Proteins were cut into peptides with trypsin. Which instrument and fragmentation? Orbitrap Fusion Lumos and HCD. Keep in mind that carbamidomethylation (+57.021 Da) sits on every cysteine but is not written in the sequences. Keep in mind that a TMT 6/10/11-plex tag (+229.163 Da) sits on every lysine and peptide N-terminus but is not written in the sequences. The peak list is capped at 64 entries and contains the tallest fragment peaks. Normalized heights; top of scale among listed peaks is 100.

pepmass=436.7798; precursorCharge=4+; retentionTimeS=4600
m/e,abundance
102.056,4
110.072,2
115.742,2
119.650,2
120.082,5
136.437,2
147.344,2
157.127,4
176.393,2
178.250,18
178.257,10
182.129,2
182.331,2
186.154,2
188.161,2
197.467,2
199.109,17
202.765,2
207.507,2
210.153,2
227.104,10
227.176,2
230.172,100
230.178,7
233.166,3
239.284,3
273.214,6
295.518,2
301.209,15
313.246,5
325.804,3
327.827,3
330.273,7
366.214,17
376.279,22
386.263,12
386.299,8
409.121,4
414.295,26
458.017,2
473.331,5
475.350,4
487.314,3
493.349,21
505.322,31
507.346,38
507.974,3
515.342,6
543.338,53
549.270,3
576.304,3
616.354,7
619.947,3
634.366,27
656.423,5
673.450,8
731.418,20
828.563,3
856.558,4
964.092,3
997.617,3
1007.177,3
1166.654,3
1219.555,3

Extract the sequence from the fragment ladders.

The precursor is at m/z 436.7798, its charge is 4+, and its neutral mass is 1743.090 Da.

y-ion series, C-terminus onward, starting at 19.018 (water plus a proton):
y1 376.279: +357.261 = K(+229.16)
y2 505.322: +129.043 = E
y3 634.366: +129.044 = E
y4 731.418: +97.052 = P
Subtracting the last y ion from MH+: 1012.68 = a stretch of undetermined residues

Beginning at a proton (1.007), read the b ions from the N-terminus:
b1 301.209: +300.202 = A with the terminal +229.16
b2 414.295: +113.086 = L/I
b3 543.338: +129.043 = E
b4 656.423: +113.085 = L/I

From b 656.423, y 731.418 and the neutral mass: 357.26 = K(+229.16)

The peptide matched here is AIELKPEEK; its mass is calculated as 1743.075 Da. Telling L from I takes more than these masses.

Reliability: firm, 99%
Peak identities: 230.172: cleaved tag; 543.338: b3; 507.346: b5++; 505.322: y2; 634.366: y3; 414.295: b2; 376.279: y1; 731.418: y4; 199.109: int PE-CO; 366.214: y4++; 301.209: b1; 227.104: int PE; 386.299: a2; 616.354: y3-H2O; 515.342: a3; 273.214: a1; 656.423: b4; 102.056: E immonium; 487.314: y2-H2O